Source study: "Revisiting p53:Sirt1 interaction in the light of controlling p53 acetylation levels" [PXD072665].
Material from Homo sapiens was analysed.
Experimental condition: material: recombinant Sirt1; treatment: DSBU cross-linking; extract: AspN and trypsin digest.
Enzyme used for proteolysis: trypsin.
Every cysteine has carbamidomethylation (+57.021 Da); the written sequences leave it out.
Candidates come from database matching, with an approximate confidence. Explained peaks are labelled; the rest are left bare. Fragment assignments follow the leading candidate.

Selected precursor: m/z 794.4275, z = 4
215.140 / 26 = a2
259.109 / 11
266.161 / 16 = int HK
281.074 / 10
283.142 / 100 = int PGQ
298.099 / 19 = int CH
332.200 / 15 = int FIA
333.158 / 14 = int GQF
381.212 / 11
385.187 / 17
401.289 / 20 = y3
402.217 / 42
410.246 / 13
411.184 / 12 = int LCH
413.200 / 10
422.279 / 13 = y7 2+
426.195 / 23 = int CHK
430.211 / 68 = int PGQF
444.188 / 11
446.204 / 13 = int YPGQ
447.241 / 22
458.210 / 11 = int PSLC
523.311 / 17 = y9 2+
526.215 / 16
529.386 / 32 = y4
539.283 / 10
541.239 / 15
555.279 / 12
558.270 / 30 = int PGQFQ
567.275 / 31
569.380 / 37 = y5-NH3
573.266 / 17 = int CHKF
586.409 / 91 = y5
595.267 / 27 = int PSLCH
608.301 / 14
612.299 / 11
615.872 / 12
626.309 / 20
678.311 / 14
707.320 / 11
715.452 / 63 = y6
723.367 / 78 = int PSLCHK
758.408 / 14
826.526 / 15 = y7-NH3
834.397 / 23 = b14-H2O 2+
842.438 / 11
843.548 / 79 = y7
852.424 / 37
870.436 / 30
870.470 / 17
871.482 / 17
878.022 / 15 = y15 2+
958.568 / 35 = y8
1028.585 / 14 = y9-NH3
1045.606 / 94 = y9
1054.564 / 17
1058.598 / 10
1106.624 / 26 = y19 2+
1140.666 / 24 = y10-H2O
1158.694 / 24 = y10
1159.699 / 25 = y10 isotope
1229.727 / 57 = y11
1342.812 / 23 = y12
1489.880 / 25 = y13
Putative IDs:
1. EIYPGQFQPSLCHKFIALSDKEGKLLR - 0.99
Modifications: only the fixed ones
Molecular formula: C145H228N38O40S
Precursor mass error: +3.6 ppm
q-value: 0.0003
Protein: NAD-dependent protein deacetylase sirtuin-1 (SIRT1, Q96EB6)
Residues: 315-341
Organism: Homo sapiens